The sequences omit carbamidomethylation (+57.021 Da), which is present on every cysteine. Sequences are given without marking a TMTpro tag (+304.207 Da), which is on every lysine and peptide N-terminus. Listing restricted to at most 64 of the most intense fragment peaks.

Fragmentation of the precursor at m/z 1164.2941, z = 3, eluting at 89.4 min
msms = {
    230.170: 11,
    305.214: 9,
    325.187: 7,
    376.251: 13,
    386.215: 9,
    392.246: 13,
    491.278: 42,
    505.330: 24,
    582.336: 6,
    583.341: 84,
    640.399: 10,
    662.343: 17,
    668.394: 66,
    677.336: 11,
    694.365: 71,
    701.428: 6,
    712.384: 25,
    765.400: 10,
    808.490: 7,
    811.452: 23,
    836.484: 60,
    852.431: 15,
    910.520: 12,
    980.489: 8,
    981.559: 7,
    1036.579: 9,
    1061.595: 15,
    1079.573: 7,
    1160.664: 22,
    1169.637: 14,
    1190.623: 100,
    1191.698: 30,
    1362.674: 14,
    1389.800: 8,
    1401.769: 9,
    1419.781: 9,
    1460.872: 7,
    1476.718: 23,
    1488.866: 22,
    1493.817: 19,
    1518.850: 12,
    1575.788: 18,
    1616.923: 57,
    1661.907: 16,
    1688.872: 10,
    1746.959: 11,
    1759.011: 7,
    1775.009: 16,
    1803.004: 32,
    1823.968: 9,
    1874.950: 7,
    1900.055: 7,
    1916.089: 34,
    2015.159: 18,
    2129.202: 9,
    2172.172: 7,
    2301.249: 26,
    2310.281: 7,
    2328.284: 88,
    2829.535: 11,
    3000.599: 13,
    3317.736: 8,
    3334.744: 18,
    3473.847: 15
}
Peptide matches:
  AN(+0.98)GNPKPTVQWLVNGDPLQSAPPNPNR [99%]
PTMs: deamidation on N2 | Precursor error: -0.3 ppm | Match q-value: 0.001 | Protein: Neurofascin (Nfasc, P97685) | Organism: Rattus norvegicus | Neutral mass: 3489.860 Da | Stretches of unproven order: G3-N4, P5-K6, P7-T8, G15-D16, P17-L18, P22-N24, P25-R27
Fragment ions:
- whole tag, 305.214
- b1, 376.251
- y3, 386.215
- b2, 491.278
- b4, 662.343
- y6-NH3, 677.336
- y6, 694.365
- int. GNPK, 701.428
- y7, 765.400
- y8, 852.431
- y9, 980.489
- y11, 1190.623
- b6, 1191.698
- y13, 1362.674
- b8, 1389.800
- a9, 1460.872
- y14, 1476.718
- b9, 1488.866
- y15, 1575.788
- b10, 1616.923
- y16, 1688.872
- a11, 1775.009
- b11, 1803.004
- y17, 1874.950
- b12, 1916.089
- b13, 2015.159
- b14, 2129.202
- b16, 2301.249
- y23, 2829.535
- y25, 3000.599

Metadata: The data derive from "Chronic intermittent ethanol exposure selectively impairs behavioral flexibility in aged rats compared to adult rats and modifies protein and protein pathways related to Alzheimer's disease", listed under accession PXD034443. Organism(s): Rattus norvegicus. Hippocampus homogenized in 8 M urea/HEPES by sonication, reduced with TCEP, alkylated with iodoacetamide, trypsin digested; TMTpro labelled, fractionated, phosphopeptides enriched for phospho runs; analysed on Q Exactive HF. The protein sample was treated with trypsin for digestion. Acquisition instrument: Q Exactive HF.